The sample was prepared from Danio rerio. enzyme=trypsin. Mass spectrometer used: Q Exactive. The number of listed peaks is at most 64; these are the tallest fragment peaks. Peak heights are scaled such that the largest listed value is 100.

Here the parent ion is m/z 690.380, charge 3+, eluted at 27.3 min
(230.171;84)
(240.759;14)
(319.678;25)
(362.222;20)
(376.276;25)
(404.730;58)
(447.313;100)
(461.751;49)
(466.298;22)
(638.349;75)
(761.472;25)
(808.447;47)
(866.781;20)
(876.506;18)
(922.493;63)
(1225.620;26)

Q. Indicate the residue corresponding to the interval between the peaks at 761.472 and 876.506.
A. The gap is 115.034, which matches aspartate (D), residue mass 115.027.

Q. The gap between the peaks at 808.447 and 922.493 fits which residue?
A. A residue mass of 114.043, that of asparagine (N), matches the observed gap of 114.046.

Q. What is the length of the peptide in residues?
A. The peptide has 17 residues.

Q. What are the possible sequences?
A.
1. (tmt)-HVGDLGNVTADASGVAK(tmt), 99%

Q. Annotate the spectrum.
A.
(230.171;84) [intact tag]
(240.759;14) [?]
(319.678;25) [b4(2+)]
(362.222;20) [?]
(376.276;25) [y1]
(404.730;58) [b6(2+)]
(447.313;100) [y2]
(461.751;49) [b7(2+)]
(466.298;22) [b2]
(638.349;75) [b4]
(761.472;25) [y6]
(808.447;47) [b6]
(866.781;20) [?]
(876.506;18) [y7]
(922.493;63) [b7]
(1225.620;26) [?]

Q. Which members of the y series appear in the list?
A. y1, y2, y6 and y7.

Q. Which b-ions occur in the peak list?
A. b2, b4, b6 and b7.